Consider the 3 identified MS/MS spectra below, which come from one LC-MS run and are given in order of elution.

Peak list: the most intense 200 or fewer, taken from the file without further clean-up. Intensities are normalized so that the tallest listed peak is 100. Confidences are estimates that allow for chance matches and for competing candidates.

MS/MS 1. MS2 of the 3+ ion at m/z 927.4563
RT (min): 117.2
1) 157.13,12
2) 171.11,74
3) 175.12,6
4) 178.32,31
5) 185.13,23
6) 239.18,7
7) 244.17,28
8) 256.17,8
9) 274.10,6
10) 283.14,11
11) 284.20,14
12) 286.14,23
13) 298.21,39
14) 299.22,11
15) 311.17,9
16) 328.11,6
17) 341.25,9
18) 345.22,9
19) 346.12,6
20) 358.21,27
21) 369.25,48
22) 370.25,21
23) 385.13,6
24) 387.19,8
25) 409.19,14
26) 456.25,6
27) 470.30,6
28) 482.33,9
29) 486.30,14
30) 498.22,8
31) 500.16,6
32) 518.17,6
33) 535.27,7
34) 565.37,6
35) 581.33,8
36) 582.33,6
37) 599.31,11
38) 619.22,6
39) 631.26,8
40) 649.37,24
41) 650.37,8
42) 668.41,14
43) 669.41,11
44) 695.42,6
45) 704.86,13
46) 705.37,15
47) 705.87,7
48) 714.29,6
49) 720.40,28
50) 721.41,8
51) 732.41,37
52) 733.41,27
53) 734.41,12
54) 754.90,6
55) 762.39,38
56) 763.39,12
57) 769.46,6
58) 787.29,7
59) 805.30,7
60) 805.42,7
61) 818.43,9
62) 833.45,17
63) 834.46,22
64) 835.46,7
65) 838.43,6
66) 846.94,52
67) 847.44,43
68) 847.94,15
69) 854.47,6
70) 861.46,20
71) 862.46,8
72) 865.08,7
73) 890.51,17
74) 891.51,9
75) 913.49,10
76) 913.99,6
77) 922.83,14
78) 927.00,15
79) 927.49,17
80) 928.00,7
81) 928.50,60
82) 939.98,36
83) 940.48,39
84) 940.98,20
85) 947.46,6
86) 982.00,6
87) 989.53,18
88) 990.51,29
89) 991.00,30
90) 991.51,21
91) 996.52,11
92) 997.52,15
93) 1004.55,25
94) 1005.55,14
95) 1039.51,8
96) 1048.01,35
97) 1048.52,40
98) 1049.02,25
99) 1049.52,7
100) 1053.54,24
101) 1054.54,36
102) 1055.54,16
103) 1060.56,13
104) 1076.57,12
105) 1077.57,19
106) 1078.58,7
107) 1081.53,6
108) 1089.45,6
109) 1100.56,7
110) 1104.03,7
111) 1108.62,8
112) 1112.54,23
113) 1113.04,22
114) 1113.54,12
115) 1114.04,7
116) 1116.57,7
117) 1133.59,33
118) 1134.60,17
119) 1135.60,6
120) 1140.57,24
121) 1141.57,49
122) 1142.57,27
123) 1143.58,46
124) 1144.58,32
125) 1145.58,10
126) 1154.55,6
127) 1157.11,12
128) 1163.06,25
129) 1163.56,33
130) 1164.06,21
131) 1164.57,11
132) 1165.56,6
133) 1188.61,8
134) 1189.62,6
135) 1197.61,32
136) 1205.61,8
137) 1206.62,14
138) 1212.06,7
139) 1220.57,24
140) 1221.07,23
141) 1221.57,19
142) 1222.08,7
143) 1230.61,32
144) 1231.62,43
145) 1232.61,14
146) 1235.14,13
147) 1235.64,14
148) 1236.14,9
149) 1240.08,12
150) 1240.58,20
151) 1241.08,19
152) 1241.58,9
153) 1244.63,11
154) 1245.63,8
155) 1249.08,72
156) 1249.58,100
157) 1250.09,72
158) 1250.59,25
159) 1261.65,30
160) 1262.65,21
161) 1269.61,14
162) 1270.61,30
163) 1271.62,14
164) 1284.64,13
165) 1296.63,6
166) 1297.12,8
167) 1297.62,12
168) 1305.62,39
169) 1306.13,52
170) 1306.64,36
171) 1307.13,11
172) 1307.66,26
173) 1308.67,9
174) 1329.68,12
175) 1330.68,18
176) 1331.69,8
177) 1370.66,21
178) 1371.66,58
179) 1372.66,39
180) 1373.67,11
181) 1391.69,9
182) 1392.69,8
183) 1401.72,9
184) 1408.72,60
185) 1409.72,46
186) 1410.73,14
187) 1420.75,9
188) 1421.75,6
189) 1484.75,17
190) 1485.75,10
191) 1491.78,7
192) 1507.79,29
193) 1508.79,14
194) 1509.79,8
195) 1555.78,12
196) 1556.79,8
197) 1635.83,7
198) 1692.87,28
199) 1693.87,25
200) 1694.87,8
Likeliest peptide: AVLGDTEDTWGQVFQENGLAYKNPK
Assignment confidence: 99%
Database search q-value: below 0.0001 | Residues whose order the peaks leave open: A1-V2, G18-L19, P24-K25
What each peak is: 171.11 (b2), 244.17 (y2), 274.10 (int(GDT)), 284.20 (b3), 286.14 (int(LGD)), 328.11 (int(DTE-H2O)), 346.12 (int(DTE)), 358.21 (y3), 387.19 (int(LGDT)), 456.25 (b5), 486.30 (y4), 649.37 (y5), 650.37 (y5 isotope), 704.86 (y12^2+), 705.37 (y12^2+ isotope), 705.87 (y12^2+ 2nd isotope), 720.40 (y6), 721.41 (y6 isotope), 818.43 (y14^2+), 838.43 (y15-NH3^2+), 846.94 (y15^2+), 847.44 (y15^2+ isotope), 847.94 (y15^2+ 2nd isotope), 890.51 (y8), 891.51 (y8 isotope), 939.98 (y16^2+), 940.48 (y16^2+ isotope), 940.98 (y16^2+ 2nd isotope), 982.00 (y17-NH3^2+), 990.51 (y17^2+), 991.00 (y17^2+ isotope), 991.51 (y17^2+ 2nd isotope), 1004.55 (y9), 1005.55 (y9 isotope), 1039.51 (y18-NH3^2+), 1048.01 (y18^2+), 1048.52 (y18^2+ isotope), 1049.02 (y18^2+ 2nd isotope), 1049.52 (y18^2+ 3rd isotope), 1104.03 (y19-NH3^2+), 1112.54 (y19^2+), 1113.04 (y19^2+ isotope), 1113.54 (y19^2+ 2nd isotope), 1114.04 (y19^2+ 3rd isotope), 1116.57 (y10-NH3), 1133.59 (y10), 1134.60 (y10 isotope), 1135.60 (y10 2nd isotope), 1154.55 (y20-NH3^2+), 1163.06 (y20^2+), 1163.56 (y20^2+ isotope), 1164.06 (y20^2+ 2nd isotope), 1164.57 (y20^2+ 3rd isotope), 1220.57 (y21^2+), 1221.07 (y21^2+ isotope), 1221.57 (y21^2+ 2nd isotope), 1222.08 (y21^2+ 3rd isotope), 1240.08 (y22-H2O^2+), 1240.58 (y22-NH3^2+), 1241.08 (y22-NH3^2+ isotope), 1241.58 (y22-NH3^2+ 2nd isotope), 1244.63 (y11-NH3), 1245.63 (y11-NH3 isotope), 1249.08 (y22^2+), 1249.58 (y22^2+ isotope), 1250.09 (y22^2+ 2nd isotope), 1250.59 (y22^2+ 3rd isotope), 1261.65 (y11), 1262.65 (y11 isotope), 1296.63 (y23-H2O^2+), 1305.62 (y23^2+), 1306.13 (y23^2+ isotope), 1306.64 (y23^2+ 2nd isotope), 1307.13 (y23^2+ 3rd isotope), 1391.69 (y12-NH3), 1392.69 (y12-NH3 isotope), 1408.72 (y12), 1409.72 (y12 isotope), 1410.73 (y12 2nd isotope), 1507.79 (y13), 1508.79 (y13 isotope), 1509.79 (y13 2nd isotope), 1635.83 (y14), 1692.87 (y15), 1693.87 (y15 isotope), 1694.87 (y15 2nd isotope)
Further peaks fit a co-eluting peptide: AIIALTESGYTPLIM[Oxidation]SR/2 at m/z 926.50, with 175.12 (y1), 185.13 (b2), 298.21 (b3), 369.25 (b4), 409.19 (y3), 482.33 (b5), 732.41 (y6), 833.45 (y7), 996.52 (y8), 1053.54 (y9), 1140.57 (y10), 1269.61 (y11), 1370.66 (y12)

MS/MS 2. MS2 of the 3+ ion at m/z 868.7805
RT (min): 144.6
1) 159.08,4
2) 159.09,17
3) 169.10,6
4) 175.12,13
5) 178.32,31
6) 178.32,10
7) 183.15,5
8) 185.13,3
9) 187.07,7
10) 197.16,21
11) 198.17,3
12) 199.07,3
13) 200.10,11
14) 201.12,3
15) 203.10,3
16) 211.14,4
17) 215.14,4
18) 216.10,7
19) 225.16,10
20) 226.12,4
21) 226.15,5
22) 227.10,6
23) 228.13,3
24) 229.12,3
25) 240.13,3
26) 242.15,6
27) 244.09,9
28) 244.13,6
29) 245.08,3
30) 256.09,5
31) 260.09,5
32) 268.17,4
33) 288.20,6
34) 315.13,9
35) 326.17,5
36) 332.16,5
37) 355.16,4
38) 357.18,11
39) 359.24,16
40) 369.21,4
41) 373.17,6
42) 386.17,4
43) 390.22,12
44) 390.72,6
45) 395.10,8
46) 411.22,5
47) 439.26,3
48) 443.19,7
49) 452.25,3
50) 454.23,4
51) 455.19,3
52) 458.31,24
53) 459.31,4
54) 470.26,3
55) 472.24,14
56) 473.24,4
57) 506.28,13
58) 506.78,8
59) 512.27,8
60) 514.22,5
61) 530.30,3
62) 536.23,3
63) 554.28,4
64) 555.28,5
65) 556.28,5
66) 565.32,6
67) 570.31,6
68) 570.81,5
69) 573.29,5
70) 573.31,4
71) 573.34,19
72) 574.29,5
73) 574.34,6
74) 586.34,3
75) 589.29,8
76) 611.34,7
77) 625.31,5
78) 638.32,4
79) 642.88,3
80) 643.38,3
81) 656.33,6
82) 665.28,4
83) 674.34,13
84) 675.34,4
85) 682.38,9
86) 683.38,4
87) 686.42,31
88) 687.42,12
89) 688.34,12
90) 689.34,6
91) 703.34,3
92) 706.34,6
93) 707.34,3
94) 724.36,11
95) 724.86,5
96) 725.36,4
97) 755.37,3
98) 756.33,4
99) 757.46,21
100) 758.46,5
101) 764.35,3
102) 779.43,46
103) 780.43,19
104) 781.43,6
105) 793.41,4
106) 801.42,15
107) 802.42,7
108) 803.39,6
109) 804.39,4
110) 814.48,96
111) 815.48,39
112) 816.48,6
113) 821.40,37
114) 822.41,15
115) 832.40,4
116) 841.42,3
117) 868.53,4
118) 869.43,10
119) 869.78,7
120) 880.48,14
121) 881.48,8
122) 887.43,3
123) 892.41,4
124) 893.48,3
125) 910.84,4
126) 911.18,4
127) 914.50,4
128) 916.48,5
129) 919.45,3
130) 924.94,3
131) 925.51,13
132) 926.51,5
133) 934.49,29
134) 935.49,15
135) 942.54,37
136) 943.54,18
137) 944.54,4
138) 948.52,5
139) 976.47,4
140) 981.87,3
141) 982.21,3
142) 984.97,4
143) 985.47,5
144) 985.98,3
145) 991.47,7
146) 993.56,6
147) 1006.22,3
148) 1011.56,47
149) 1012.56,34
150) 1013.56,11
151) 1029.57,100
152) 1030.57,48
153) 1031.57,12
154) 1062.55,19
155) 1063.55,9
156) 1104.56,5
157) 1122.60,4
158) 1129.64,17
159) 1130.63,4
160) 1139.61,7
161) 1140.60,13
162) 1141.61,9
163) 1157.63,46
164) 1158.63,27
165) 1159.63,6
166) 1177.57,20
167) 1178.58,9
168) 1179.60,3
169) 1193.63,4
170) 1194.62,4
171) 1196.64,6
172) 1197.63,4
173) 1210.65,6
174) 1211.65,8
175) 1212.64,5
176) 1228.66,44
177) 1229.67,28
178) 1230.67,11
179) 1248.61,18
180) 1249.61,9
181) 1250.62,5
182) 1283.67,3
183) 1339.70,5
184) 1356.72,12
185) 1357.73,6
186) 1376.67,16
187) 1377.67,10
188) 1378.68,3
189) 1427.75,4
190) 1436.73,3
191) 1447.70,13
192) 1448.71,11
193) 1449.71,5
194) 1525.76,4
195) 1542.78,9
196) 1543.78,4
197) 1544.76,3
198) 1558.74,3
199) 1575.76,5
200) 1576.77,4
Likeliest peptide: KDEVTTFLQDAQAQSQGALDVALR
Assignment confidence: 99%
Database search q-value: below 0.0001 | Residues whose order the peaks leave open: K1-D2
What each peak is: 159.08 (int(DA-CO)), 175.12 (y1), 185.13 (int(AL)), 187.07 (int(DA)), 200.10 (int(AQ)), 201.12 (int(VT)), 203.10 (int(TT)), 216.10 (int(QS)), 226.12 (b2-H2O), 227.10 (b2-NH3), 229.12 (int(EV)), 242.15 (int(LQ)), 244.09 (int(QD)), 244.13 (b2), 245.08 (int(DE)), 288.20 (y2), 315.13 (int(QDA)), 355.16 (b3-H2O), 357.18 (int(LQD)), 359.24 (y3), 373.17 (b3), 386.17 (int(DAQA)), 443.19 (int(QDAQ)), 454.23 (b4-H2O), 458.31 (y4), 459.31 (y4 isotope), 472.24 (b4), 473.24 (b4 isotope), 506.28 (y10-H2O^2+), 506.78 (y10-H2O^2+ isotope), 555.28 (b5-H2O), 570.31 (y11-H2O^2+), 570.81 (y11-H2O^2+ isotope), 573.29 (b5), 573.34 (y5), 574.34 (y5 isotope), 589.29 (b10^2+), 656.33 (b6-H2O), 674.34 (b6), 675.34 (b6 isotope), 686.42 (y6), 687.42 (y6 isotope), 724.36 (b13^2+), 724.86 (b13^2+ isotope), 725.36 (b13^2+ 2nd isotope), 757.46 (y7), 758.46 (y7 isotope), 793.41 (a7), 803.39 (b7-H2O), 804.39 (b7-H2O isotope), 814.48 (y8), 815.48 (y8 isotope), 816.48 (y8 2nd isotope), 821.40 (b7), 822.41 (b7 isotope), 916.48 (b8-H2O), 925.51 (y9-NH3), 926.51 (y9-NH3 isotope), 934.49 (b8), 935.49 (b8 isotope), 942.54 (y9), 943.54 (y9 isotope), 944.54 (y9 2nd isotope), 1011.56 (y10-H2O), 1012.56 (y10-H2O isotope), 1013.56 (y10-H2O 2nd isotope), 1029.57 (y10), 1030.57 (y10 isotope), 1031.57 (y10 2nd isotope), 1062.55 (b9), 1063.55 (b9 isotope), 1139.61 (y11-H2O), 1140.60 (y11-NH3), 1141.61 (y11-NH3 isotope), 1157.63 (y11), 1158.63 (y11 isotope), 1159.63 (y11 2nd isotope), 1177.57 (b10), 1178.58 (b10 isotope), 1210.65 (y12-H2O), 1211.65 (y12-NH3), 1212.64 (y12-NH3 isotope), 1228.66 (y12), 1229.67 (y12 isotope), 1230.67 (y12 2nd isotope), 1248.61 (b11), 1249.61 (b11 isotope), 1250.62 (b11 2nd isotope), 1339.70 (y13-NH3), 1356.72 (y13), 1357.73 (y13 isotope), 1376.67 (b12), 1377.67 (b12 isotope), 1378.68 (b12 2nd isotope), 1427.75 (y14), 1447.70 (b13), 1448.71 (b13 isotope), 1449.71 (b13 2nd isotope), 1525.76 (y15-NH3), 1542.78 (y15), 1543.78 (y15 isotope), 1558.74 (b14-NH3), 1575.76 (b14), 1576.77 (b14 isotope)
Further peaks fit a co-eluting peptide: DGSLYEVQVLESSGQPLLDQAAQR/3 at m/z 868.44, with 260.09 (b3), 536.23 (b5), 573.31 (y5), 665.28 (b6), 688.34 (y6), 764.35 (b7), 801.42 (y7), 892.41 (b8), 914.50 (y8), 991.47 (b9), 1104.56 (b10), 1196.64 (y11), 1283.67 (y12)

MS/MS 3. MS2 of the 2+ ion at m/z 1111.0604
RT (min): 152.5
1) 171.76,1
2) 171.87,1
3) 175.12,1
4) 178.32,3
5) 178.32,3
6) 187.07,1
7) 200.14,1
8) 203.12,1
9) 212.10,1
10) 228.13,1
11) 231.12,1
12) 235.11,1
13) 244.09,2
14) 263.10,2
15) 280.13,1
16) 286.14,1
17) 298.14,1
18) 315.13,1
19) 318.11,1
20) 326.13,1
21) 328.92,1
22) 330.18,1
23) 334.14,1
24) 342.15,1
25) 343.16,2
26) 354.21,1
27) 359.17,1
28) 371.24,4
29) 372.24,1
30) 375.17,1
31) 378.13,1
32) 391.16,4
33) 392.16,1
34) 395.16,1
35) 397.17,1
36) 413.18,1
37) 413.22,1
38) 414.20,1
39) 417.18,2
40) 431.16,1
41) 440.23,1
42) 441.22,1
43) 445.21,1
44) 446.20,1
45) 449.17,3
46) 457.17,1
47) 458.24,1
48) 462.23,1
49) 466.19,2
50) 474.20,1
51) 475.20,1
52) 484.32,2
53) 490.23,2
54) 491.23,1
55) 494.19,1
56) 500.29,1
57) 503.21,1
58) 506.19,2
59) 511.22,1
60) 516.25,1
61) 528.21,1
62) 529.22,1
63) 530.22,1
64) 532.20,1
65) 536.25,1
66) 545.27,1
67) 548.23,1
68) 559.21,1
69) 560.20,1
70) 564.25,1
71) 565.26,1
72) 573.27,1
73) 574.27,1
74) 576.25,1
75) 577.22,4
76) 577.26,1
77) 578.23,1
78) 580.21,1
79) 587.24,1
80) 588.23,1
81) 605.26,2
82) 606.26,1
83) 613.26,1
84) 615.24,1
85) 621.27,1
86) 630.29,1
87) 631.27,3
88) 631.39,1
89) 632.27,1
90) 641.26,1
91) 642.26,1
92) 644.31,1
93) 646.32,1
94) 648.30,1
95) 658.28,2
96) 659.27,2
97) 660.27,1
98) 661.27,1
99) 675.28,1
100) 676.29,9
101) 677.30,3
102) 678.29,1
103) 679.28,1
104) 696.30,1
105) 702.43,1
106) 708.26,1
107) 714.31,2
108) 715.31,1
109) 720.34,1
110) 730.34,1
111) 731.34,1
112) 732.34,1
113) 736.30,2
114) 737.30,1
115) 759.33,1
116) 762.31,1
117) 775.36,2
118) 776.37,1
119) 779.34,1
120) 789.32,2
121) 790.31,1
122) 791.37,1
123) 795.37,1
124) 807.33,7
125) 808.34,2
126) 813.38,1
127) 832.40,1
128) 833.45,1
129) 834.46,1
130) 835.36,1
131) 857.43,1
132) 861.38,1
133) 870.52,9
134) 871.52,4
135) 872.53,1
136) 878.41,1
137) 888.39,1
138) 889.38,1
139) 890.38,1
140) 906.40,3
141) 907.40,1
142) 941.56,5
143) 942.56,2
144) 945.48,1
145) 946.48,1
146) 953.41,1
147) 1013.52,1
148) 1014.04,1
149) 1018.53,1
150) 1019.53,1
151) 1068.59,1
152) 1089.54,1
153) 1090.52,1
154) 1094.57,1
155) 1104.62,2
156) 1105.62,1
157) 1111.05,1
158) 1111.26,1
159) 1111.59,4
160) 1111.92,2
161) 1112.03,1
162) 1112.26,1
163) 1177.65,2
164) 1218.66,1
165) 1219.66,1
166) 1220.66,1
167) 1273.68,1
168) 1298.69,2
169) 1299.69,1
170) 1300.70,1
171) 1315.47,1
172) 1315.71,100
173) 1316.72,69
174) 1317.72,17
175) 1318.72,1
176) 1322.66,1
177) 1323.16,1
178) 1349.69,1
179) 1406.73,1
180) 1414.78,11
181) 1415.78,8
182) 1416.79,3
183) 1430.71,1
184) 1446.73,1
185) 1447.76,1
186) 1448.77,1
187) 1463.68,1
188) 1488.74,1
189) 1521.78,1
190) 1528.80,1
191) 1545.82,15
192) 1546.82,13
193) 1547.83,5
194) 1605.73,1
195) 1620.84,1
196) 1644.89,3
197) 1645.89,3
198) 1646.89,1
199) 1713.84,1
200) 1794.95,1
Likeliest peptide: ADFDQVMVPNYAPAAFIPVR
Assignment confidence: 99%
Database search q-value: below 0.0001 | Residues whose order the peaks leave open: A1-D2, P13-A14, P18-V19
What each peak is: 175.12 (y1), 187.07 (b2), 200.14 (int(QV-CO)), 203.12 (int(VM-CO)), 212.10 (int(PN)), 228.13 (int(QV)), 231.12 (int(VM)), 235.11 (int(YA)), 244.09 (int(DQ)), 263.10 (int(DF)), 330.18 (int(VMV)), 334.14 (b3), 343.16 (int(DQV)), 354.21 (y3-NH3), 359.17 (int(QVM)), 371.24 (y3), 372.24 (y3 isotope), 375.17 (int(PNY)), 378.13 (int(DFD)), 391.16 (int(FDQ)), 392.16 (int(FDQ) isotope), 431.16 (b4-H2O), 446.20 (int(PNYA)), 449.17 (b4), 458.24 (int(QVMV)), 474.20 (int(DQVM)), 475.20 (int(DQVM) isotope), 484.32 (y4), 490.23 (int(FDQV)), 491.23 (int(FDQV) isotope), 500.29 (int(PAAFI)), 506.19 (int(DFDQ)), 559.21 (b5-H2O), 560.20 (b5-NH3), 577.22 (b5), 578.23 (b5 isotope), 631.39 (y5), 648.30 (a6), 658.28 (b6-H2O), 659.27 (b6-NH3), 660.27 (b6-NH3 isotope), 676.29 (b6), 677.30 (b6 isotope), 678.29 (b6 2nd isotope), 702.43 (y6), 779.34 (a7), 789.32 (b7-H2O), 790.31 (b7-NH3), 807.33 (b7), 808.34 (b7 isotope), 870.52 (y8), 871.52 (y8 isotope), 872.53 (y8 2nd isotope), 878.41 (a8), 888.39 (b8-H2O), 906.40 (b8), 907.40 (b8 isotope), 941.56 (y9), 942.56 (y9 isotope), 1104.62 (y10), 1105.62 (y10 isotope), 1111.05 (precursor^2+), 1218.66 (y11), 1219.66 (y11 isotope), 1220.66 (y11 2nd isotope), 1298.69 (y12-NH3), 1299.69 (y12-NH3 isotope), 1300.70 (y12-NH3 2nd isotope), 1315.71 (y12), 1316.72 (y12 isotope), 1317.72 (y12 2nd isotope), 1318.72 (y12 3rd isotope), 1414.78 (y13), 1415.78 (y13 isotope), 1416.79 (y13 2nd isotope), 1528.80 (y14-NH3), 1545.82 (y14), 1546.82 (y14 isotope), 1547.83 (y14 2nd isotope), 1644.89 (y15), 1645.89 (y15 isotope), 1646.89 (y15 2nd isotope)

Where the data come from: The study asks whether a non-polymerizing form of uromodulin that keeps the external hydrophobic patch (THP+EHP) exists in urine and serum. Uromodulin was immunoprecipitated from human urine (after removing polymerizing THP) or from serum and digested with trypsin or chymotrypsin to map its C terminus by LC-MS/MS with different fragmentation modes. Sample conditions: organism: Homo sapiens; method: Orbitrap Fusion Lumos, trypsin digest, EThcD. The protein sample was treated with trypsin for digestion. The fragmentation method was HCD.